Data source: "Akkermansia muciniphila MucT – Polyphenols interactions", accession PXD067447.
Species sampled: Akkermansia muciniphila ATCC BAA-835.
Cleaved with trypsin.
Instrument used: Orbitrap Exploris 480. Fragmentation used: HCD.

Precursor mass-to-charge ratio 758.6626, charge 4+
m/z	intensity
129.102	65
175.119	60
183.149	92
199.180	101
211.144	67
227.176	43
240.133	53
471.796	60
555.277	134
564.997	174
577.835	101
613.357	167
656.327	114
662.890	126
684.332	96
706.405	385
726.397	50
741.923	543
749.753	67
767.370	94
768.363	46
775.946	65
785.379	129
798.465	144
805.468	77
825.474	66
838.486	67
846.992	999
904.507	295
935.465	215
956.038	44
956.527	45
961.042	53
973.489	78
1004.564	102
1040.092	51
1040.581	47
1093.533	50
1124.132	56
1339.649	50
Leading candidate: AGQDAAGLTPAASLDPLASVAPDLVAKRAER, 99%
PTMs: none
Intensity explained: 84%
From protein: Uncharacterized protein (Amuc_0513, B2UNY1)
Order not fixed by the main ion series: A1-L8, P10-A12, P22-D23, L24-E30
Marked peaks:
175.119  y1
183.149  internal PL-CO
211.144  internal PL
240.133  internal PAA
471.796  y8(2+)
555.277  internal PAASLD
564.997  y16(3+)
577.835  y10(2+)
613.357  y11(2+)
662.890  y12(2+)
684.332  b8
706.405  y13(2+)
741.923  y14(2+)
749.753  y22(3+)
767.370  b9-H2O
785.379  b9
798.465  y15(2+)
838.486  y16-NH3(2+)
846.992  y16(2+)
904.507  y17(2+)
935.465  b11-H2O
961.042  y18(2+)
1004.564  y19(2+)
1040.581  y9-NH3
1093.533  b13-H2O
1124.132  y22(2+)
1339.649  b15